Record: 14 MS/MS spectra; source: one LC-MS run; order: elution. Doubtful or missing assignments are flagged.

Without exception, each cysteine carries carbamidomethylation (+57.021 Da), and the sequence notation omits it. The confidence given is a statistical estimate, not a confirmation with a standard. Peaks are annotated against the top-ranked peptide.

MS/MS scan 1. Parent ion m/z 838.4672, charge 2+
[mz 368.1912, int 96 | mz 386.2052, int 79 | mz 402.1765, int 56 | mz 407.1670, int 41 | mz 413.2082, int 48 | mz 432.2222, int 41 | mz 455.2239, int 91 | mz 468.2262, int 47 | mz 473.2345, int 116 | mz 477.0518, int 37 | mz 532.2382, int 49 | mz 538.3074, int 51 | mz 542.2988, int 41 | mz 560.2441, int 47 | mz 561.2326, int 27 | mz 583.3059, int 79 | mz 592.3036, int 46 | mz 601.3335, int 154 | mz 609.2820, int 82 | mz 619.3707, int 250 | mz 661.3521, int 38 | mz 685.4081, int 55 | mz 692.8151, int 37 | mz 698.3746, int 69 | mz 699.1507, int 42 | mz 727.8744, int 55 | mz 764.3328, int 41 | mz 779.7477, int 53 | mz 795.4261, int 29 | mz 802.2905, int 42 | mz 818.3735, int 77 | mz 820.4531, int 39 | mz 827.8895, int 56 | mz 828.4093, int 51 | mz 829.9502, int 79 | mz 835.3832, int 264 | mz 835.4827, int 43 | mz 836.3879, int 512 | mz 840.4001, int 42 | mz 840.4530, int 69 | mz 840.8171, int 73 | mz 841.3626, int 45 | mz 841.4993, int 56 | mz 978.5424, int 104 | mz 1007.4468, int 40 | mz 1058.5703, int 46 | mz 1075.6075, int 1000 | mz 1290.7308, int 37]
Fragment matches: 1075.6075 y9 | 619.3707 y5 | 601.3335 b6 | 473.2345 b5 | 978.5424 y8 | 368.1912 b4-H2O | 455.2239 b5-H2O | 386.2052 b4 | 829.9502 precursor-NH3++ | 698.3746 b7 | 538.3074 y9++ | 1058.5703 y9-NH3 | 1290.7308 y11 | 795.4261 b8
Best candidate: AVSQSKPPYVPPHLR (prob. 0.90)
Share of listed intensity explained: 48%

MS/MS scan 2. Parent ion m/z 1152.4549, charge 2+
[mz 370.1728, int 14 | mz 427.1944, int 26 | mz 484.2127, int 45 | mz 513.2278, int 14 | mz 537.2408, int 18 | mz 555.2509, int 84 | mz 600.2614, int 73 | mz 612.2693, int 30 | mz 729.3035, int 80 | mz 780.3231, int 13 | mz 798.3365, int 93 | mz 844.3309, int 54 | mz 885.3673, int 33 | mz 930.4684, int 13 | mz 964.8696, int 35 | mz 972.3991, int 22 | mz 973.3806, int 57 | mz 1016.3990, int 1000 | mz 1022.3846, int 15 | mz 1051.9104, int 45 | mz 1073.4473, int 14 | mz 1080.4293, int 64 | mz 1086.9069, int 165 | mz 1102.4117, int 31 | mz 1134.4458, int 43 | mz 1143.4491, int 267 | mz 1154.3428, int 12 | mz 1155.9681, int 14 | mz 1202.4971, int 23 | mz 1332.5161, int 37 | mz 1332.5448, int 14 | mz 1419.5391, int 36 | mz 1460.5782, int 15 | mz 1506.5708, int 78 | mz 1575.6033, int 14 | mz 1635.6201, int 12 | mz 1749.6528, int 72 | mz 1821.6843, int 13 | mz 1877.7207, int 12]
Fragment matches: 1016.3990 y20++ | 1143.4491 precursor-H2O++ | 1086.9069 b23++ | 798.3365 b11 | 555.2509 b8 | 729.3035 y6 | 1506.5708 y13 | 600.2614 y5 | 1749.6528 y16 | 1080.4293 y22++ | 973.3806 y8 | 844.3309 y7 | 1051.9104 y21++ | 484.2127 b7 | 1332.5161 y11 | 1419.5391 y12 | 964.8696 b21++ | 885.3673 b12 | 1102.4117 y9 | 612.2693 b9 | 427.1944 b6 | 1202.4971 b15 | 972.3991 b13 | 537.2408 b8-H2O | 1460.5782 b17 | 1022.3846 b22++ | 1575.6033 b18 | 513.2278 y4 | 370.1728 b5 | 1073.4473 b14 | 780.3231 b11-H2O | 1635.6201 y14 | 1877.7207 y18
Best candidate: SGGAPGGAGGESSTEEEDESHDEL (prob. 0.99)
Share of listed intensity explained: 96%

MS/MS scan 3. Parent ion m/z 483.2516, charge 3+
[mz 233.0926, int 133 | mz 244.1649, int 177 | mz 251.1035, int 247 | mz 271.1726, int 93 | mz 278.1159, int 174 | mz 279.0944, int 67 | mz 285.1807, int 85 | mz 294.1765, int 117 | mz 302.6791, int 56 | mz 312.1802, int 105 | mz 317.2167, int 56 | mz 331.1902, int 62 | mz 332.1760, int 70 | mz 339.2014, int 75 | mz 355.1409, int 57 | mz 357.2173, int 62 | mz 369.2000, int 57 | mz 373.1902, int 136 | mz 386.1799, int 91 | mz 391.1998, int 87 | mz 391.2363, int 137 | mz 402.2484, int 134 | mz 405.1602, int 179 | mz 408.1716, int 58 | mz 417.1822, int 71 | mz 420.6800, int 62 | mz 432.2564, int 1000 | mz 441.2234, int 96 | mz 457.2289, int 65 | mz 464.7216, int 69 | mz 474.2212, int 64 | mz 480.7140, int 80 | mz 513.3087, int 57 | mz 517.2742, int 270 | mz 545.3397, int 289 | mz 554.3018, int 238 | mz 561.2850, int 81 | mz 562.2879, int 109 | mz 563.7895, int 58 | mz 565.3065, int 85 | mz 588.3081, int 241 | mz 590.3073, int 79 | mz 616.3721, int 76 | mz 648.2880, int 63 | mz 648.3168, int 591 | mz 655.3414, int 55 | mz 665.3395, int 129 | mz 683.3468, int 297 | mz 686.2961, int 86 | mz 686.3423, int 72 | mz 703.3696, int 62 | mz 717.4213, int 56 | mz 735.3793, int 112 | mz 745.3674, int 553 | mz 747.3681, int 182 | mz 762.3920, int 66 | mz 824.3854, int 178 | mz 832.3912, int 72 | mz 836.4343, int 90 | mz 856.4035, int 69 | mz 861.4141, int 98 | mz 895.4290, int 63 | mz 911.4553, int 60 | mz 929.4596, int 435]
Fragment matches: 648.3168 y5 | 745.3674 y6 | 929.4596 y8 | 405.1602 internal PCF | 244.1649 y2 | 278.1159 b2 | 391.2363 y3 | 373.1902 y6++ | 391.1998 b3 | 686.2961 internal PSPPCF | 832.3912 y7 | 686.3423 b6-NH3 | 703.3696 b6 | 911.4553 y8-H2O | 355.1409 internal PPC
Best candidate: YNLKPSPPCFPK (prob. 0.99)
Share of listed intensity explained: 32%

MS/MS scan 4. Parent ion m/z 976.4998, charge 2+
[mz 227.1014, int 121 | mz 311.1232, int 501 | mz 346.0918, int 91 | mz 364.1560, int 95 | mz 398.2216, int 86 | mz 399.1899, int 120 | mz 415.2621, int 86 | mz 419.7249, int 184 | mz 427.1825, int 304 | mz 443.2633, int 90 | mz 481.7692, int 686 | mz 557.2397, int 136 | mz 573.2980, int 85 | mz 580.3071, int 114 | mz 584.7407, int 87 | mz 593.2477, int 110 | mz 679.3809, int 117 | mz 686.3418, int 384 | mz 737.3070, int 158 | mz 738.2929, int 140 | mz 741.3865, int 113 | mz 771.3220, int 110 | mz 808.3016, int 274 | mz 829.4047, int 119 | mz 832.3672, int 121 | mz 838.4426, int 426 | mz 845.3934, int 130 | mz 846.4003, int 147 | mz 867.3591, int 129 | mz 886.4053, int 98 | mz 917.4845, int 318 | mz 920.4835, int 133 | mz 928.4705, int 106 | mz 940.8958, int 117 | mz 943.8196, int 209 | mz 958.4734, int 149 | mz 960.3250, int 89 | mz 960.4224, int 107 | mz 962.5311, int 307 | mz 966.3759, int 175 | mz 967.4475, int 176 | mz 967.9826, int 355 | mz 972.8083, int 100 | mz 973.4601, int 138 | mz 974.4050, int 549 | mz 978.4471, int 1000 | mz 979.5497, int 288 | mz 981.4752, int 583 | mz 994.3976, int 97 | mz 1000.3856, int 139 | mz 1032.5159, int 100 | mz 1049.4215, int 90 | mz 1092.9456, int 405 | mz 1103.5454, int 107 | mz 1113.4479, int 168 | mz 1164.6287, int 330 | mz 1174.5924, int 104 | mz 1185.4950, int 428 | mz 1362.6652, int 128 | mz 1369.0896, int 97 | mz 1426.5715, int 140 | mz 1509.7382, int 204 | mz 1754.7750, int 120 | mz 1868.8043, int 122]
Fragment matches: 967.9826 precursor-NH3++ | 917.4845 y8 | 1509.7382 y14 | 920.4835 b9 | 1362.6652 y13 | 1103.5454 y10 | 1174.5924 y11 | 1032.5159 y9 | 443.2633 b4 | 573.2980 b5-NH3
Best candidate: KSQVFSTAADNQMQVGIK (prob. 0.90)
Share of listed intensity explained: 12%

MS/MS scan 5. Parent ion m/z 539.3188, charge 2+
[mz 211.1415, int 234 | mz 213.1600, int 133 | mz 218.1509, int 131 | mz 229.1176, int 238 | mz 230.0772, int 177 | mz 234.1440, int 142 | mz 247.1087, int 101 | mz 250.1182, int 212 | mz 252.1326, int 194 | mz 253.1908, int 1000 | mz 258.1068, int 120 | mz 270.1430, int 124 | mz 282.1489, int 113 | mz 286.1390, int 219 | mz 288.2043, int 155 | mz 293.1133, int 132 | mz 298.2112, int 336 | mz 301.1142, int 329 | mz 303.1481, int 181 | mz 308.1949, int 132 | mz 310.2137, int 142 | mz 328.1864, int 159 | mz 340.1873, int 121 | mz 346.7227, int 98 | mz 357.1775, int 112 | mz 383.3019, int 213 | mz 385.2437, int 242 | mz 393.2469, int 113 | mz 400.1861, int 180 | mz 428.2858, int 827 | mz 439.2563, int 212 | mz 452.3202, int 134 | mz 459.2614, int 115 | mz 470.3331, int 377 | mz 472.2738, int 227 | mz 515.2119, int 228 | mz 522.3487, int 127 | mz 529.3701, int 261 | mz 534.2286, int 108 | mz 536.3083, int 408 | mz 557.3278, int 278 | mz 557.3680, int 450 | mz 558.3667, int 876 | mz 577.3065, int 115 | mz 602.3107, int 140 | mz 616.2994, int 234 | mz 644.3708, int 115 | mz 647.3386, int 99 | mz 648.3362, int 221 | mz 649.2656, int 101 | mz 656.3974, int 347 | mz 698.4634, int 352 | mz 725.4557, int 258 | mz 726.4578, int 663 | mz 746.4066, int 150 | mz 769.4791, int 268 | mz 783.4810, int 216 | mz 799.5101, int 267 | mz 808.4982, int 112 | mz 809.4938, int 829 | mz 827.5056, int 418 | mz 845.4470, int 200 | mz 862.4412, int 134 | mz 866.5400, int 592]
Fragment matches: 428.2858 y4 | 866.5400 y8 | 656.3974 y6 | 557.3278 y5 | 769.4791 y7 | 385.2437 y7++ | 218.1509 y2
Best candidate: NPPLVEPIAK (prob. 0.99)
Share of listed intensity explained: 17%

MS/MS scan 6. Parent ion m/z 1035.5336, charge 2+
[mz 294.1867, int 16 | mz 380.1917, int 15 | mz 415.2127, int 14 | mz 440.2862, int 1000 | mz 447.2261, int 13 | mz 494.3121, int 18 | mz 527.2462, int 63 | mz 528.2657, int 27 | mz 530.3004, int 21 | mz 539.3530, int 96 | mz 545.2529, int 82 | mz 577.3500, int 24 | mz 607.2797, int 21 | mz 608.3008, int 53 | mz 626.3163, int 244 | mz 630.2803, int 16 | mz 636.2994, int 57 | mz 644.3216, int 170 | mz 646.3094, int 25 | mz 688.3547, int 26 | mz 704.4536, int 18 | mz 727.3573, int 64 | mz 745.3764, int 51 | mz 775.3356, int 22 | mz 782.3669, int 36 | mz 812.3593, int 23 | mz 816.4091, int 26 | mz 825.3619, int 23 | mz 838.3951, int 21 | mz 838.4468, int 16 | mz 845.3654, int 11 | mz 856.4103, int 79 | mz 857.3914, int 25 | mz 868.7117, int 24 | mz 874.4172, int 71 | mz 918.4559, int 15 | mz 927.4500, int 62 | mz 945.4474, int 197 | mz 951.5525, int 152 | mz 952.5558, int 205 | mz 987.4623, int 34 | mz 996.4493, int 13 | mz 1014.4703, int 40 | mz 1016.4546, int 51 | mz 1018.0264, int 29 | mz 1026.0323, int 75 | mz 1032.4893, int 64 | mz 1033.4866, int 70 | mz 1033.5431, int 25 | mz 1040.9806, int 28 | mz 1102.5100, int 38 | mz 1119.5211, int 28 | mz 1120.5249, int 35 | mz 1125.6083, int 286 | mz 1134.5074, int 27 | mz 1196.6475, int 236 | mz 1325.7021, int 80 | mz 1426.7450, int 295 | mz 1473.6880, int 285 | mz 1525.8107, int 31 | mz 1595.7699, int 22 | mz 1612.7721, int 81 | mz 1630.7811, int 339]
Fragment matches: 440.2862 y4 | 1630.7811 b17 | 1426.7450 y14 | 1125.6083 y11 | 626.3163 b7-H2O | 1196.6475 y12 | 945.4474 b10 | 644.3216 b7 | 951.5525 y9 | 539.3530 y5 | 545.2529 b6 | 1612.7721 b17-H2O | 1325.7021 y13 | 856.4103 b9-H2O | 874.4172 b9 | 1033.4866 b11 isotope | 727.3573 b8-H2O | 1032.4893 b11 | 527.2462 b6-H2O | 927.4500 b10-H2O | 745.3764 b8 | 1014.4703 b11-H2O | 1120.5249 b12 isotope | 1525.8107 y15 | 1119.5211 b12
Best candidate: AVESGTVTEASSPSEVVPPVK (prob. 0.90)
Share of listed intensity explained: 73%

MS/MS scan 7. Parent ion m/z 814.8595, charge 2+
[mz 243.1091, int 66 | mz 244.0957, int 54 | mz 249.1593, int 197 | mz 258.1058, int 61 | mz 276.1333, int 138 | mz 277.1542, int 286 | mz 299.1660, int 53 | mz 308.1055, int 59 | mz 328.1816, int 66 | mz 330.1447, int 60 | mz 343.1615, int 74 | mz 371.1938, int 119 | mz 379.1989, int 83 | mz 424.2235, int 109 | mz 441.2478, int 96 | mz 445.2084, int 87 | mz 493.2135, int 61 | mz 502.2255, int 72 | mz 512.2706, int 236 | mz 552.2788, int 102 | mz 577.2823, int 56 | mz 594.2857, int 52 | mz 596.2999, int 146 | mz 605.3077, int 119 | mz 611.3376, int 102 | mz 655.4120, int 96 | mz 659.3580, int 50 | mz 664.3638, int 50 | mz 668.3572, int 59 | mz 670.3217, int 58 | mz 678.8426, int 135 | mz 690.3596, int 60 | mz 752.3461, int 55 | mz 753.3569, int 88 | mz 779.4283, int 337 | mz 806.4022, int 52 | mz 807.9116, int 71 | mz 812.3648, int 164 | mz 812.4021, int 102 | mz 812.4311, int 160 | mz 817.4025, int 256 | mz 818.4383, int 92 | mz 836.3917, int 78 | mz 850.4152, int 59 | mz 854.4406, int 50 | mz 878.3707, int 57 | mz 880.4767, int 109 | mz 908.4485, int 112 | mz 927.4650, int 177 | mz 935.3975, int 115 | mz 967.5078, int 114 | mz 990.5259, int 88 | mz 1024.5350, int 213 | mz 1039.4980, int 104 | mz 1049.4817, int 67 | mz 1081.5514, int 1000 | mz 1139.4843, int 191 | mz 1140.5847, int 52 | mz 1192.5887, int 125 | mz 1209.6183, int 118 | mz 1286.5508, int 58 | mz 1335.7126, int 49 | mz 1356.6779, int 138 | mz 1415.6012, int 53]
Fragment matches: 1139.4843 y11 | 935.3975 y9 | 343.1615 b3 | 1286.5508 y12 | 878.3707 y8 | 577.2823 y5 | 1415.6012 y13
Best candidate: VNEFGFGGEDETAEK (prob. 0.90)
Share of listed intensity explained: 8%

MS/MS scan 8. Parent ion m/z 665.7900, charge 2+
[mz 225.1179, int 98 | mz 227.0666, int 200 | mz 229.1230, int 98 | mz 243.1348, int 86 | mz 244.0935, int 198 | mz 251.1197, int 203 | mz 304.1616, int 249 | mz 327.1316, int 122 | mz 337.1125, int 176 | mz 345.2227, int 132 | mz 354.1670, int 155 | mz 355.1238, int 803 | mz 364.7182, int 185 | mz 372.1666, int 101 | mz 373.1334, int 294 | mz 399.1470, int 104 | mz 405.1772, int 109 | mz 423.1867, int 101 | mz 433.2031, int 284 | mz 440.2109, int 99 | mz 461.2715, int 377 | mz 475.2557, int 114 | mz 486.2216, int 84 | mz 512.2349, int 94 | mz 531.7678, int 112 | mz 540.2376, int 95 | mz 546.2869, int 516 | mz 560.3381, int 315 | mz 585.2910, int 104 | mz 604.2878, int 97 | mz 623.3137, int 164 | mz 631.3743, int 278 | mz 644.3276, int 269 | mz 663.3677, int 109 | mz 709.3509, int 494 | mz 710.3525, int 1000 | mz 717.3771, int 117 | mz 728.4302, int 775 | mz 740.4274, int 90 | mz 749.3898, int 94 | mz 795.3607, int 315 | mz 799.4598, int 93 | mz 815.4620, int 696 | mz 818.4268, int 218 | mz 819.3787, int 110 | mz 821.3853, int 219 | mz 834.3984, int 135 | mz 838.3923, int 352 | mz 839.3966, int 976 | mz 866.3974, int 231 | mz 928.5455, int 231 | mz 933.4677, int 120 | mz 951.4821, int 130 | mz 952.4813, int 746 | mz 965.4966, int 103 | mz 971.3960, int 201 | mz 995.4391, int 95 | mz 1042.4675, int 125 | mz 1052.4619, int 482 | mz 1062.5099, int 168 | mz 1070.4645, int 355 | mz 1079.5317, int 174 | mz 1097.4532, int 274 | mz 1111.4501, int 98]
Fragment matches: 1052.4619 y10 | 795.3607 y7 | 866.3974 y8 | 251.1197 a2 | 623.3137 y5 | 345.2227 y3 | 995.4391 y9
Best candidate: MFGEAGDYDGIR (prob. 0.90)
Share of listed intensity explained: 10% | Source protein: Pentatricopeptide repeat-containing protein At5g46580, chloroplastic (At5g46580, Q9LS25) | Protein positions: 300-311

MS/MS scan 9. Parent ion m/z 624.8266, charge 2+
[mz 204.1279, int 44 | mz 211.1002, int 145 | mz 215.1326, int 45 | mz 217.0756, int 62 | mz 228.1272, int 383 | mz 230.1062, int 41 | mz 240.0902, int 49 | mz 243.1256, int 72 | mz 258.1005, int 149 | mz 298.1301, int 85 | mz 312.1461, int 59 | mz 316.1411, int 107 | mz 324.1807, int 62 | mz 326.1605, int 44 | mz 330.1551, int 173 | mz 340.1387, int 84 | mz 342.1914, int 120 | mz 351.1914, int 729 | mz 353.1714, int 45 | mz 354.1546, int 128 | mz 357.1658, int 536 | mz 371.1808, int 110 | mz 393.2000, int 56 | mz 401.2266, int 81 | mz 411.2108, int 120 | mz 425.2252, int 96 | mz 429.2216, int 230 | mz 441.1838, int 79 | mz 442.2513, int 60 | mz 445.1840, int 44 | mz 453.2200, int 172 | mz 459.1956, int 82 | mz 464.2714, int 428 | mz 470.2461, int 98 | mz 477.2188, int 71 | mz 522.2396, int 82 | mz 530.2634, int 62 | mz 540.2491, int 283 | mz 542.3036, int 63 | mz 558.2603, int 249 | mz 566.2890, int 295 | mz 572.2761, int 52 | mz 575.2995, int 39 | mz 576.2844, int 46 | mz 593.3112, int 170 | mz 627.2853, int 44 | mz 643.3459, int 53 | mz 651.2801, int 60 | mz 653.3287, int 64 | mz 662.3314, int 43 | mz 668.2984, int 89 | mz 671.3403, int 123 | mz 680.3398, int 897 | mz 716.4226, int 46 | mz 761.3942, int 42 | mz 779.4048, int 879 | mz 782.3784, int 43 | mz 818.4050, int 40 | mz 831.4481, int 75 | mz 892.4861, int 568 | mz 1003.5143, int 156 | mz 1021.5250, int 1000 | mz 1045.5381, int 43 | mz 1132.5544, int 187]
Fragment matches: 779.4048 b6 | 453.2200 y4-NH3 | 1003.5143 b8 | 470.2461 y4 | 761.3942 b6-H2O
Best candidate: LKNM(ox)LYHSAR (prob. 0.30); or AGEIVVFSVDGR (prob. 0.05)

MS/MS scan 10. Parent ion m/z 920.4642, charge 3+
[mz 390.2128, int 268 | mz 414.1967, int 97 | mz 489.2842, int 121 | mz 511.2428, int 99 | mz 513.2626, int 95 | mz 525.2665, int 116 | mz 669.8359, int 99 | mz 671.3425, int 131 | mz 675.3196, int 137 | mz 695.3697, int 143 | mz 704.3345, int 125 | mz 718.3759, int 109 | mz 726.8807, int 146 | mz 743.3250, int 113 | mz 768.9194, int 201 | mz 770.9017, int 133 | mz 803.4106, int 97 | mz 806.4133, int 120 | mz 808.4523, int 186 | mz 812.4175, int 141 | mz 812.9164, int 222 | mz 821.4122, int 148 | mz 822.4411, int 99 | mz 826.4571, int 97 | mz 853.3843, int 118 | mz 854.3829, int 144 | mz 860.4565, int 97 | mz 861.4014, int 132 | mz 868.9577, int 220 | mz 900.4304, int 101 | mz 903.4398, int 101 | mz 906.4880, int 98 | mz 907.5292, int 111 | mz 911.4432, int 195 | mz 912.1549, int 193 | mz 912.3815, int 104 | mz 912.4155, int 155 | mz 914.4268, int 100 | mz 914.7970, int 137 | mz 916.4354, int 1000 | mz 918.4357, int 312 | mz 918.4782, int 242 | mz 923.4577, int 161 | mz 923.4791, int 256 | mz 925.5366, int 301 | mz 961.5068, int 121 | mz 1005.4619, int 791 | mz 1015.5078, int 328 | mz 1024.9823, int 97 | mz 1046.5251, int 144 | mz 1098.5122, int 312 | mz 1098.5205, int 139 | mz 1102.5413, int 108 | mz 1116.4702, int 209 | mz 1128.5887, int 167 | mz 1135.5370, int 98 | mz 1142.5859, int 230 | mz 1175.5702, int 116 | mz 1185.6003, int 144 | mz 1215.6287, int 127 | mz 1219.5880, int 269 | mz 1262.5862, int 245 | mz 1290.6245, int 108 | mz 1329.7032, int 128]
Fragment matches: 1005.4619 y9 | 1219.5880 y11 | 390.2128 y3 | 812.9164 b16-NH3++ | 868.9577 b17-H2O++ | 821.4122 b16++ | 726.8807 b14-NH3++ | 1185.6003 b23++ | 812.4175 b16-H2O++ | 914.7970 precursor-NH3+++ | 770.9017 b15++ | 489.2842 y4 | 1290.6245 y12 | 669.8359 b13-H2O++ | 906.4880 b18++
Best candidate: RPIDEIAGTSQSTLATIGDSEQVWGK (prob. 0.90)
Share of listed intensity explained: 27% | Source protein: HRDC domain-containing protein (AN1_LOCUS23773, A0A654G5E7) | Protein positions: 60-85
Probable second peptide in the scan: VADQVLSIVPTDEDAIR, 2+, precursor 920.98. Ions: 414.1967 b4 | 513.2626 b5 | 916.4354 y8 | 925.5366 b9 | 1015.5078 y9 | 1128.5887 y10

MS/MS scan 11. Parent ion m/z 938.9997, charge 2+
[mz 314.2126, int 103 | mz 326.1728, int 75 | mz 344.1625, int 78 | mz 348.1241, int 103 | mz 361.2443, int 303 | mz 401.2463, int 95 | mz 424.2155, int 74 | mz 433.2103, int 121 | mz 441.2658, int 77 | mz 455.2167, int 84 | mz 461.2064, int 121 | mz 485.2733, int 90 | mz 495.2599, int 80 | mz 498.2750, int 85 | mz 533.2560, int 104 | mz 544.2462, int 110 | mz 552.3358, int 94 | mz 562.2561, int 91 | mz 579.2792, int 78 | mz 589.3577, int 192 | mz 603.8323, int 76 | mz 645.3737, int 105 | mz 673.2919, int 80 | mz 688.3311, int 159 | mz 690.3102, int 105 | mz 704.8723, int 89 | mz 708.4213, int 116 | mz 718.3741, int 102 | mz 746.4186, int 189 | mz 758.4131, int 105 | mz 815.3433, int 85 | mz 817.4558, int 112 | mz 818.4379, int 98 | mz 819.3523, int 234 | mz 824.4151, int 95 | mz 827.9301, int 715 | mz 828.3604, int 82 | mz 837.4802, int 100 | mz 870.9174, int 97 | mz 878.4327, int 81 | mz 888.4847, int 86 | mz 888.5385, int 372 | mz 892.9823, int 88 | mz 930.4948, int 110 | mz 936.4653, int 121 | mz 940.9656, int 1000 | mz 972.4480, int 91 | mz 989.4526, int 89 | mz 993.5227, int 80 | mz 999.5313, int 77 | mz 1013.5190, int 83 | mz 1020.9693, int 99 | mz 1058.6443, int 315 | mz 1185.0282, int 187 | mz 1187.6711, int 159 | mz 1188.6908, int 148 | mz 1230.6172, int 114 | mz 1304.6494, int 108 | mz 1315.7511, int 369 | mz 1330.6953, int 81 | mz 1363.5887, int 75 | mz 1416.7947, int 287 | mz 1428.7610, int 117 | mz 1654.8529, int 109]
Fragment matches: 888.5385 y8 | 1315.7511 y12 | 1058.6443 y10 | 361.2443 y3 | 1416.7947 y13 | 819.3523 b7 | 589.3577 y5 | 1187.6711 y11 | 433.2103 a4 | 461.2064 b4 | 544.2462 b5-H2O | 930.4948 precursor-NH3++ | 690.3102 b6 | 348.1241 b3 | 972.4480 b9-NH3 | 562.2561 b5 | 989.4526 b9 | 673.2919 b6-NH3
Best candidate: MSEITQEGISLVEVITK (prob. 0.99)
Share of listed intensity explained: 35%

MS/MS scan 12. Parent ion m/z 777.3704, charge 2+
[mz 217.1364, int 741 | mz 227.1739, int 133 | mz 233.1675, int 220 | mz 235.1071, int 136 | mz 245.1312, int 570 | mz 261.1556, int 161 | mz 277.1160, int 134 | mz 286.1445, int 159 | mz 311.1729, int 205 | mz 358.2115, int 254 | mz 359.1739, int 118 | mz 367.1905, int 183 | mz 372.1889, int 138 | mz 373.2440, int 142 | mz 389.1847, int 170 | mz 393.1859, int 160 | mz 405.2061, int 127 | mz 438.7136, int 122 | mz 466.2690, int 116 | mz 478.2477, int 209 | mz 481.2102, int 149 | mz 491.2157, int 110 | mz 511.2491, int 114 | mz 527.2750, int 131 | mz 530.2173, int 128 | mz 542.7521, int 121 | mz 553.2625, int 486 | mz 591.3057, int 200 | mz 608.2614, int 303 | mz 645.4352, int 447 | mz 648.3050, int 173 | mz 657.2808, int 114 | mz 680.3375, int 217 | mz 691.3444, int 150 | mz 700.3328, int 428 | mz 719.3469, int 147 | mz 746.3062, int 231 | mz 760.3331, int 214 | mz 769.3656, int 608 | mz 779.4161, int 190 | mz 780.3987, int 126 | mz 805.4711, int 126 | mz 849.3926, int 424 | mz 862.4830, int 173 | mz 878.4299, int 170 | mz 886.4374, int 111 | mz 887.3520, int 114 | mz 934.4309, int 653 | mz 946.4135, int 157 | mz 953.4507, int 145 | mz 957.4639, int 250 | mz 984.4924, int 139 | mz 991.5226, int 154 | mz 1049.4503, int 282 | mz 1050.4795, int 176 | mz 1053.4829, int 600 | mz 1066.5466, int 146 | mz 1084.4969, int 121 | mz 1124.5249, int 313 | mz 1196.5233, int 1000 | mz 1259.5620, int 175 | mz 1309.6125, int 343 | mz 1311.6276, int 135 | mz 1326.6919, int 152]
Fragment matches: 1196.5233 y9 | 217.1364 a2 | 934.4309 y7 | 245.1312 b2 | 553.2625 y4 | 700.3328 y5 | 1309.6125 y10 | 1049.4503 y8 | 358.2115 b3
Best candidate: MLLFDSFFNEYK (prob. 0.99)
Share of listed intensity explained: 32%

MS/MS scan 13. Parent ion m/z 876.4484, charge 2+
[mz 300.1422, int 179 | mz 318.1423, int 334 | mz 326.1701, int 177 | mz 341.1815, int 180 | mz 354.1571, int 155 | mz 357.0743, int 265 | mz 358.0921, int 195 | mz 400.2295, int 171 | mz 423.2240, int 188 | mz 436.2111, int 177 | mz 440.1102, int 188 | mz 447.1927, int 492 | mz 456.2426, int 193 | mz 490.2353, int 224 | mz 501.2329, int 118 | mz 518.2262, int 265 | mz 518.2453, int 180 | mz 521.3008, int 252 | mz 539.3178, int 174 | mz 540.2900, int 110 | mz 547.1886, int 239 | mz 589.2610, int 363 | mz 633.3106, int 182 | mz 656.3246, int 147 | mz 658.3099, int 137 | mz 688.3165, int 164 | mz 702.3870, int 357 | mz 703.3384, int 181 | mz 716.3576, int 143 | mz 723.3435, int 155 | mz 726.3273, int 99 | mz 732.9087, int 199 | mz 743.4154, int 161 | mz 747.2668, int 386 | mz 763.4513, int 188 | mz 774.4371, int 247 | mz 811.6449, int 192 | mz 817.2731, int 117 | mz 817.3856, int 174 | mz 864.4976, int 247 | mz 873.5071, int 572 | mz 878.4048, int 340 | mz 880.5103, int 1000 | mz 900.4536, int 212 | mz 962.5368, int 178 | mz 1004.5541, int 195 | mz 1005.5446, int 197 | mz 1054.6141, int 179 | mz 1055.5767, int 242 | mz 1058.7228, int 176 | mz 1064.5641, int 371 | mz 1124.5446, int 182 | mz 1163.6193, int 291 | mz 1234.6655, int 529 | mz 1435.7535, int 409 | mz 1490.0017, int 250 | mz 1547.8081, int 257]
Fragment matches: 1234.6655 y11 | 447.1927 b4 | 1064.5641 y9 | 589.2610 b6 | 318.1423 b3 | 1163.6193 y10 | 518.2262 b5 | 1547.8081 y14 | 521.3008 y4 | 864.4976 y7 | 300.1422 b3-H2O | 817.3856 b8
Best candidate: M(ox)GLEAAVEATLEFLNK (prob. 0.99)
Share of listed intensity explained: 27%

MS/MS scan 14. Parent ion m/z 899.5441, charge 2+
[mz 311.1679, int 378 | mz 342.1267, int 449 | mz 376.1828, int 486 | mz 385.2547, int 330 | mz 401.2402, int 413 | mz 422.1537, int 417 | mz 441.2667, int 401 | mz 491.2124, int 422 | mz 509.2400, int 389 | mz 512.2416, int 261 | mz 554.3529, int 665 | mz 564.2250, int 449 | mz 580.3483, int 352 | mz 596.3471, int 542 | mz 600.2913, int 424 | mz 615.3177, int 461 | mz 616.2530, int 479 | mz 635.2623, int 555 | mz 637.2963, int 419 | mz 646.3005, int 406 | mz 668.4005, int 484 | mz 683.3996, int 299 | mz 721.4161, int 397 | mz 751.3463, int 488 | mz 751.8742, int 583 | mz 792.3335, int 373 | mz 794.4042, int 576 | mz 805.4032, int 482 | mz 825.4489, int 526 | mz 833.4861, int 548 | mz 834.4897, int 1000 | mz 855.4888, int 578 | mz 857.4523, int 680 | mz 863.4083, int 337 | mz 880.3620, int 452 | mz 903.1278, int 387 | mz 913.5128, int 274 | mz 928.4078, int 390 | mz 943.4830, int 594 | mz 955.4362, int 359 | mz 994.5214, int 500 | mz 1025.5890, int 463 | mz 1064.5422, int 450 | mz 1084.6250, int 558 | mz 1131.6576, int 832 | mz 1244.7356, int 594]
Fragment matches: 834.4897 y15-NH3++ | 1131.6576 y10 | 554.3529 b5 | 1244.7356 y11 | 833.4861 y7 | 441.2667 b4 | 385.2547 y3
Best candidate: LVLDILNAILTYALPR (prob. 0.90)
Share of listed intensity explained: 20%

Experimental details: Taxonomy: Arabidopsis thaliana. The sample: extract: IgG bead affinity purification, in-gel tryptic digest. Enzymatic digestion was performed using trypsin. Acquisition was done on maXis.